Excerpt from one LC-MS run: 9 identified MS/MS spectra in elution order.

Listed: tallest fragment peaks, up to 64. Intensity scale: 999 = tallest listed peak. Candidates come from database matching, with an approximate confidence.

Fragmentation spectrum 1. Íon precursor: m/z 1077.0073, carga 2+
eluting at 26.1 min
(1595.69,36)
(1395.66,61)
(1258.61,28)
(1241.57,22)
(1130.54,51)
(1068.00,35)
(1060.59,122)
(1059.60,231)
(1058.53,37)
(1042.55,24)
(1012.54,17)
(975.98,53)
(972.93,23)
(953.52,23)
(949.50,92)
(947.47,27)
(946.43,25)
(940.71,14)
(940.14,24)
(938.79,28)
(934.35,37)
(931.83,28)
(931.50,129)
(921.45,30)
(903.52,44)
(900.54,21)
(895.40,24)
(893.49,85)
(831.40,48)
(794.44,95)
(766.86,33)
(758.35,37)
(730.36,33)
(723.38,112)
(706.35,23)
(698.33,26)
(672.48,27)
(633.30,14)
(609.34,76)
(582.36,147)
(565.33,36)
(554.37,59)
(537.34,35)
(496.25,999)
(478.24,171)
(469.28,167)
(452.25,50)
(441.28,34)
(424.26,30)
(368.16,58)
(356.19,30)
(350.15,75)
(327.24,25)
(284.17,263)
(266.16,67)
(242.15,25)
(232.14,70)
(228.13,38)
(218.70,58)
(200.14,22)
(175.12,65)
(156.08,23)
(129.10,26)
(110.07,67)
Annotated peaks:
110.07  immonium H
175.12  y1
232.14  y2
698.33  y12²⁺
730.36  a7
758.35  b7
766.86  y13²⁺
831.40  y7
895.40  b8
946.43  y8
947.47  y16²⁺
975.98  y17²⁺
1068.00  precursor-H2O²⁺
1130.54  y10
1241.57  y11-NH3
1258.61  y11
1395.66  y12
Peptide: SDGLTFHHQAIDQVEQDGR
ID confidence: 90%
Runners-up: none

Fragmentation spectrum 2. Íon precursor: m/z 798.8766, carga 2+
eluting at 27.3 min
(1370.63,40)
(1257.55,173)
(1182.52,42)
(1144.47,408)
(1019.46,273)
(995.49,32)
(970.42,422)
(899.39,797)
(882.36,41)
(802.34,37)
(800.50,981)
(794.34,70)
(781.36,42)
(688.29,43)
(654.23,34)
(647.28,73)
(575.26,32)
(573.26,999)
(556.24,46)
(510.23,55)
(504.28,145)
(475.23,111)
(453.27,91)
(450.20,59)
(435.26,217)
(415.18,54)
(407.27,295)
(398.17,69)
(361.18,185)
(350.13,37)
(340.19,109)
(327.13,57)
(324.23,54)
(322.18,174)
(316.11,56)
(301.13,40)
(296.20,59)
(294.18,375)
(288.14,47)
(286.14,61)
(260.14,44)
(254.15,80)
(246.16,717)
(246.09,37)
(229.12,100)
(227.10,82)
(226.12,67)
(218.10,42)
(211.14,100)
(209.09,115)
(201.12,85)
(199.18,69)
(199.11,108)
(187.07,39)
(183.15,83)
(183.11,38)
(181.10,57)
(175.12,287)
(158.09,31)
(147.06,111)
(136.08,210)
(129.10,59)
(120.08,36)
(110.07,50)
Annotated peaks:
158.09  y1-NH3
175.12  y1
183.15  internal-PI-CO
187.07  internal-DA
199.11  a2
209.09  b2-H2O
211.14  internal-PI
227.10  b2
246.16  y2
260.14  internal-LC(pam)-CO
288.14  internal-LC(pam)
322.18  b3-H2O
324.23  internal-PIL
327.13  internal-PND
340.19  b3
361.18  y3
435.26  b4-H2O
450.20  y8²⁺
453.27  b4
556.24  y5-NH3
573.26  y5
688.29  y6
802.34  y7
882.36  y8-NH3
899.39  y8
970.42  y9
1144.47  y10
1257.55  y11
1370.63  y12
Peptide: EPILC(pam)APNDPDDAR
ID confidence: 90%
Runners-up: none

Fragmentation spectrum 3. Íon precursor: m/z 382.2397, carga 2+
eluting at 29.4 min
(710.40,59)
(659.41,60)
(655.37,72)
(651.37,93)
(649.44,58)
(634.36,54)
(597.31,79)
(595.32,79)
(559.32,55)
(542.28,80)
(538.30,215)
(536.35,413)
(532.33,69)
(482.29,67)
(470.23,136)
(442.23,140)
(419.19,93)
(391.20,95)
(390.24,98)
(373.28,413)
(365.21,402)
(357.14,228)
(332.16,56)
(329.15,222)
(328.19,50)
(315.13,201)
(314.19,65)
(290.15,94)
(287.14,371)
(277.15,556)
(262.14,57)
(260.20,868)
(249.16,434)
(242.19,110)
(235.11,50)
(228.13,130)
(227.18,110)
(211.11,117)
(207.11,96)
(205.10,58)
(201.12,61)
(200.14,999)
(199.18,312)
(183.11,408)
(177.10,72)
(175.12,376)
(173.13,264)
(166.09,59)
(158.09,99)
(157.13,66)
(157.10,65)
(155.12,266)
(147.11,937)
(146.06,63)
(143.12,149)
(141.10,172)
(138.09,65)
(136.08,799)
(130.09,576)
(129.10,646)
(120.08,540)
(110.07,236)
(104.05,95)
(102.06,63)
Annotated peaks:
129.10  y1-H2O
130.09  y1-NH3
136.08  immonium Y
143.12  a2
147.11  y1
200.14  a3
228.13  b3
242.19  y2-H2O
260.20  y2
373.28  y3
390.24  internal-YLL
391.20  b4
536.35  y4
Peptide: GIGYLLK
ID confidence: 85%
Runners-up: none

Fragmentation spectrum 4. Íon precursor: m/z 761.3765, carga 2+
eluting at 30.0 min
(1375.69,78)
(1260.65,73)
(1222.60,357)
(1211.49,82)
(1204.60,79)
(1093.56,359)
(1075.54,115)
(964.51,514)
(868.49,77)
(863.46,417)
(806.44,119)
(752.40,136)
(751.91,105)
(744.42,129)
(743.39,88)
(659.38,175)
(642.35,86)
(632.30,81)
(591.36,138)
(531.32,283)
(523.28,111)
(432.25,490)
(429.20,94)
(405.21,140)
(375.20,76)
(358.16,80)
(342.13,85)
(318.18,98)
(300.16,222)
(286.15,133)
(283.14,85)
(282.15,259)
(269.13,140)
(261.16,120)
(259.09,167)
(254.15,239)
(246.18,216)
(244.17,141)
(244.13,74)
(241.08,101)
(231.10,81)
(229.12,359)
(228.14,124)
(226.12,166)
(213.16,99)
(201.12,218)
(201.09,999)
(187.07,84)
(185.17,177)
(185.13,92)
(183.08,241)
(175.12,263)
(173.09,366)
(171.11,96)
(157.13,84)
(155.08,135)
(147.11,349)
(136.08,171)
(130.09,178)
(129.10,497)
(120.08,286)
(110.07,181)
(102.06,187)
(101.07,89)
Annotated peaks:
101.07  immonium Q
102.06  a1
120.08  immonium F
129.10  y1-H2O
130.09  y1-NH3
147.11  y1
171.11  internal-AV
173.09  a2
183.08  b2-H2O
187.07  internal-GE
201.09  b2
228.14  internal-QV
229.12  internal-VE
231.10  internal-ET
241.08  internal-EE-H2O
246.18  y2
259.09  internal-EE
282.15  b3-H2O
300.16  b3
358.16  internal-VEE
375.20  internal-FQV
429.20  b4
432.25  y4
531.32  y5
642.35  y6-NH3
659.38  y6
806.44  y7
863.46  y8
964.51  y9
1075.54  y10-H2O
1093.56  y10
1222.60  y11
1375.69  y13-NH3
Peptide: EAVEETGFQVGEVK
ID confidence: 99%
Runners-up: none

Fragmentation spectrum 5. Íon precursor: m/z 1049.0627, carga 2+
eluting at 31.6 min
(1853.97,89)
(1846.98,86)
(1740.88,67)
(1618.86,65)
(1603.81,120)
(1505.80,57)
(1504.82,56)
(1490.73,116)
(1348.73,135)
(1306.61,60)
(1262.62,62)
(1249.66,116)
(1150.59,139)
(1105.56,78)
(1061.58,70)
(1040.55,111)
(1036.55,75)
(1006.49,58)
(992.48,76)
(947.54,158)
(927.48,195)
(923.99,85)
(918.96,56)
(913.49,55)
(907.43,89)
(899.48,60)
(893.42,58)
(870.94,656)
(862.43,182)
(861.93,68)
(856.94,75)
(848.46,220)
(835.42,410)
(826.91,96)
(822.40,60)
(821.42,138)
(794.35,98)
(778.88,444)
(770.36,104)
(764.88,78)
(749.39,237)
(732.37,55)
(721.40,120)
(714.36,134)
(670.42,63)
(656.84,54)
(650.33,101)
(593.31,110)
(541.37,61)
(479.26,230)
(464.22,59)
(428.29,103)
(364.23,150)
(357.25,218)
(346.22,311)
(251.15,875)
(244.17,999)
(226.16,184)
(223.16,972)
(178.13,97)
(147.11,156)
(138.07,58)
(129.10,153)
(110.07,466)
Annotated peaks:
110.07  immonium H
129.10  y1-H2O
147.11  y1
223.16  a2
226.16  y2-H2O
244.17  y2
251.15  b2
346.22  b3-H2O
357.25  y3
364.23  b3
428.29  y4
479.26  b4
541.37  y5
593.31  b5
650.33  b6
656.84  b12²⁺
670.42  y6
714.36  b13²⁺
721.40  a7
732.37  b7-NH3
749.39  b7
770.36  b14-NH3²⁺
778.88  b14²⁺
826.91  b15-NH3²⁺
835.42  b15²⁺
848.46  b8
861.93  b16-H2O²⁺
862.43  b16-NH3²⁺
870.94  b16²⁺
899.48  y8
923.99  y17²⁺
927.48  b17²⁺
947.54  b9
1036.55  y9
1040.55  precursor-NH3²⁺
1061.58  b10
1150.59  y10
1249.66  y11
1348.73  y12
1504.82  y14
1618.86  y15
1740.88  b16
1846.98  y17
1853.97  b17
Peptide: HILDNGVVVNHNDELALPK
ID confidence: 99%
Runners-up: none

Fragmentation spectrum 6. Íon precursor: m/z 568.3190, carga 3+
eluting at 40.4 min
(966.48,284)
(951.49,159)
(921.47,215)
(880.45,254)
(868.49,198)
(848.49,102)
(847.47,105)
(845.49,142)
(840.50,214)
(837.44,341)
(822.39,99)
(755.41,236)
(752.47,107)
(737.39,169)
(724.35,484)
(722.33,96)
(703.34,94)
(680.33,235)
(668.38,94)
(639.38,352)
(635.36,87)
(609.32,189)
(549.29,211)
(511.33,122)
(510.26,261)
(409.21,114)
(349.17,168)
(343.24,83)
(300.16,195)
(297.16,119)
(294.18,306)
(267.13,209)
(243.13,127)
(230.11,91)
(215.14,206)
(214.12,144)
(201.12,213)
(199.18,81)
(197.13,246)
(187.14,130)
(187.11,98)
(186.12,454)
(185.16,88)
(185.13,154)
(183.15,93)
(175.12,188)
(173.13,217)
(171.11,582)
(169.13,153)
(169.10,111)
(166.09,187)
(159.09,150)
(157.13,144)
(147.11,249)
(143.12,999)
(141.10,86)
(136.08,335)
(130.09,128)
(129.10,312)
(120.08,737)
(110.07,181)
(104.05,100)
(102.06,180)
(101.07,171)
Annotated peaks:
101.07  immonium Q
104.05  immonium M
129.10  y1-H2O
130.09  y1-NH3
147.11  y1
166.09  y3-H2O²⁺
343.24  b3
349.17  y3
511.33  b5
549.29  y5
639.38  b6
680.33  y6
752.47  b7
880.45  y8
951.49  y9
Peptide: KLTPAQIASLMSISDK
ID confidence: 99%
Runners-up: none

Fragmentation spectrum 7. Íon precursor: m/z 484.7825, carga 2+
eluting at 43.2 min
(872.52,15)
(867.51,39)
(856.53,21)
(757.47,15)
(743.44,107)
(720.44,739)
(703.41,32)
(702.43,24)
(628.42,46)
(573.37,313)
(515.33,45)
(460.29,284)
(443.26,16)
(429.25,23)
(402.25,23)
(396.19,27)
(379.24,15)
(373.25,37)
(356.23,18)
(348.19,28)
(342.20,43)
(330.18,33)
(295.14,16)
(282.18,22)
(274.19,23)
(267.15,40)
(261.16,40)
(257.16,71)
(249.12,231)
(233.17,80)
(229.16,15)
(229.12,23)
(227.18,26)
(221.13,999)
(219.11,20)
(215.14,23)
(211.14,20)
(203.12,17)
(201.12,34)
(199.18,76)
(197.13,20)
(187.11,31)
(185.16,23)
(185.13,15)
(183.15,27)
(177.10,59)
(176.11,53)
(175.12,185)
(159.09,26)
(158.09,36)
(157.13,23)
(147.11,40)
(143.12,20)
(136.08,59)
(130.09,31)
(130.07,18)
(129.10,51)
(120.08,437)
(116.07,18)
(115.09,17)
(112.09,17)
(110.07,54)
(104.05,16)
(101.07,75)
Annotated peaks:
112.09  immonium R-NH3
120.08  immonium F
158.09  y1-NH3
175.12  y1
187.11  internal-SV
201.12  internal-LS
221.13  a2
233.17  internal-FL-CO
249.12  b2
257.16  y2-NH3
261.16  internal-FL
267.15  internal-FF-CO
274.19  y2
295.14  internal-FF
330.18  internal-FLS-H2O
348.19  internal-FLS
356.23  y3-NH3
373.25  y3
396.19  b3
443.26  y4-NH3
460.29  y4
573.37  y5
702.43  y6-H2O
703.41  y6-NH3
720.44  y6
867.51  y7
Peptide: TFFLSVVR
ID confidence: 99%
Runners-up: none

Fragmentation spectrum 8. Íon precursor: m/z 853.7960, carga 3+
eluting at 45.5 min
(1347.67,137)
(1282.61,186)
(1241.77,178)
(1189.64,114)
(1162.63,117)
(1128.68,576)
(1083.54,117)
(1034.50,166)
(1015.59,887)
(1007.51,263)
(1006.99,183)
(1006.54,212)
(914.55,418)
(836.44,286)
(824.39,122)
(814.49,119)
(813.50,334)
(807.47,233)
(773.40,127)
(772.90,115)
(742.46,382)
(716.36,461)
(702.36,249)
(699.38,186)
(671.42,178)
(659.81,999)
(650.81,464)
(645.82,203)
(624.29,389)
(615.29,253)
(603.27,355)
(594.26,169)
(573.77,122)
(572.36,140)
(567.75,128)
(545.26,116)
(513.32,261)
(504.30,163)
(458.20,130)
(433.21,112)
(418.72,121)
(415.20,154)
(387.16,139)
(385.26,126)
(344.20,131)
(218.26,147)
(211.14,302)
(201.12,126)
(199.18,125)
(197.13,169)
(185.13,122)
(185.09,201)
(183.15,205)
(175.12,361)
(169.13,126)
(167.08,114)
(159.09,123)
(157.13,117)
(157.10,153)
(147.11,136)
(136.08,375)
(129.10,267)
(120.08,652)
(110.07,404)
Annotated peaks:
110.07  immonium H
120.08  immonium F
157.13  internal-AI-CO
169.13  internal-PV-CO
175.12  y1
183.15  a2
185.13  internal-AI
197.13  internal-PV
211.14  b2
344.20  internal-PVF
545.26  b9²⁺
573.77  b10²⁺
615.29  b11-H2O²⁺
624.29  b11²⁺
650.81  b12-H2O²⁺
659.81  b12²⁺
671.42  y6
716.36  b13²⁺
742.46  y7
772.90  b14²⁺
773.40  b14²⁺ iso1
813.50  y8
824.39  b7
914.55  y9
1015.59  y10
1128.68  y11
1241.77  y12
Peptide: IPVFHDDQHGTAIITTAAVLNGLR
ID confidence: 99%
Runners-up: none

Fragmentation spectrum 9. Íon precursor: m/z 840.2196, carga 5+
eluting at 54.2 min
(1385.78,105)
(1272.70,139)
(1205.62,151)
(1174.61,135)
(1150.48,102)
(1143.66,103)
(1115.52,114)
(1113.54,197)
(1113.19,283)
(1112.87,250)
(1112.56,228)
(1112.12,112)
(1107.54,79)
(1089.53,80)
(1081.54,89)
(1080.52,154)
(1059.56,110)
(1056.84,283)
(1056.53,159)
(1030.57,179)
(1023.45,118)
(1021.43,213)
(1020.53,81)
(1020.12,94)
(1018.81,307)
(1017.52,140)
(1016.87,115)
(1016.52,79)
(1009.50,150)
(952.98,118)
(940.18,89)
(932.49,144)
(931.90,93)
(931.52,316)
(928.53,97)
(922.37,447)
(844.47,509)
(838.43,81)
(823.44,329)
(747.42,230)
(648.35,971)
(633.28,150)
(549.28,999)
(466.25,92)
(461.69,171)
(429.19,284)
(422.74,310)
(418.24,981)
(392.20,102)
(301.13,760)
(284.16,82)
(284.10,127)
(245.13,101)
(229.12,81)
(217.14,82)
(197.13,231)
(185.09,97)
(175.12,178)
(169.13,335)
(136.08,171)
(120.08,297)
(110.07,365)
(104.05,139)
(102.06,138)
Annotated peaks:
102.06  immonium E
104.05  immonium M
110.07  immonium H
120.08  immonium F
136.08  immonium Y
169.13  internal-PV-CO
175.12  y1
185.09  internal-PS
197.13  internal-PV
229.12  internal-VE
284.16  internal-VSP
301.13  b2
418.24  y4
422.74  y8²⁺
429.19  b3
461.69  b8²⁺
466.25  y9²⁺
549.28  y5
633.28  b5
648.35  y6
747.42  y7
844.47  y8
922.37  b8
1016.52  y29³⁺
1018.81  b28³⁺
1021.43  b9
1023.45  b19²⁺
1030.57  y10
1089.53  b30³⁺
1115.52  b21²⁺
1143.66  y11
1150.48  b10
1272.70  y12
1385.78  y13
Peptide: YHQGFSSDVETEGGMVHLALAFNPSHLEIVSPVVMGSVR
ID confidence: 99%
Runners-up: none

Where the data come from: Enzyme: trypsin. Spectra were acquired on Q Exactive.